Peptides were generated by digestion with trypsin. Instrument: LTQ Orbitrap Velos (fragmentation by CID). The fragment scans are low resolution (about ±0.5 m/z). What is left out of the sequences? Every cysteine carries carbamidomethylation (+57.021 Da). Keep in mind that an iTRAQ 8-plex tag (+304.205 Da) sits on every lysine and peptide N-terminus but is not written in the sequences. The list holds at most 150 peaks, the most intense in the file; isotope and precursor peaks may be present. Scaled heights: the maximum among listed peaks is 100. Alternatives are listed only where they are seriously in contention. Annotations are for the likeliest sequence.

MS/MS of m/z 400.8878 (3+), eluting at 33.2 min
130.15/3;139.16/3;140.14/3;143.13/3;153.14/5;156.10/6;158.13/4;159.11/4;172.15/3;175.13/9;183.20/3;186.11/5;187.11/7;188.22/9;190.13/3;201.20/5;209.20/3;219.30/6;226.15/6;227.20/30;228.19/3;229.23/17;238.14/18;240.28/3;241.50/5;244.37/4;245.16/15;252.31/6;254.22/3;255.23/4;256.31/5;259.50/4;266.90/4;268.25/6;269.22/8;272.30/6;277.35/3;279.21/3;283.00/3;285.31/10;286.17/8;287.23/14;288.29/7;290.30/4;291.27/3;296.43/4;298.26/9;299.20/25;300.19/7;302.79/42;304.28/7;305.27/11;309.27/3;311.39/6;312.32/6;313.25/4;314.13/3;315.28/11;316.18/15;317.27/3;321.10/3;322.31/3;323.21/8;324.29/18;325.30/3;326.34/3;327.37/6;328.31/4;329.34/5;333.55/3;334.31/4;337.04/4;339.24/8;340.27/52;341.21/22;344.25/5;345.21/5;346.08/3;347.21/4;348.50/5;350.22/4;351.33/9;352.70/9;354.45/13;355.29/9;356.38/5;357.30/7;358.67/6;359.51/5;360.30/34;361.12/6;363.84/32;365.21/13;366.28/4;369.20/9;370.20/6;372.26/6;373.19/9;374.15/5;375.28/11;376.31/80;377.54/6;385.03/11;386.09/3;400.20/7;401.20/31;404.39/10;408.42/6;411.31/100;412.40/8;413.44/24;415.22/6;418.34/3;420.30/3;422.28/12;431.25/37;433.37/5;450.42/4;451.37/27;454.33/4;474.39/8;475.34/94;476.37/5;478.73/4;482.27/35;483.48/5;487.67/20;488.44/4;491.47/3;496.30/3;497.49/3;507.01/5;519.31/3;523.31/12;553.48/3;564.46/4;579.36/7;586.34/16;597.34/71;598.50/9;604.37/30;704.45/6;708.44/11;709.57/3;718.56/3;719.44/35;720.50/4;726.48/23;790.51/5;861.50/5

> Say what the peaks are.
[(156.10, "y1 +H"), (227.20, "y2 +A"), (340.27, "y3 +L"), (411.31, "y4 +A"), (482.27, "y5 +A"), (597.34, "y6 +D"), (299.20, "y6^2+"), (726.48, "y7 +E"), (363.84, "y7^2+"), (413.44, "y8^2+ +V"), (376.31, "b1 +A"), (475.34, "b2 +V"), (604.37, "b3 +E"), (719.44, "b4 +D"), (360.30, "b4^2+"), (790.51, "b5 +A"), (861.50, "b6 +A"), (431.25, "b6^2+"), (523.31, "b8^2+ +LA"), (404.39, "y8-H2O^2+"), (351.33, "b4-H2O^2+"), (422.28, "b6-H2O^2+"), (412.40, "y4 13C"), (476.37, "b2 13C"), (598.50, "y6 13C"), (720.50, "b4 13C")]

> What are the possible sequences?
- AVEDAALAH (99%)

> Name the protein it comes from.
non-specific serine/threonine protein kinase (Mapkapk2, Q80ZF4, Rattus norvegicus), residues 378 to 386.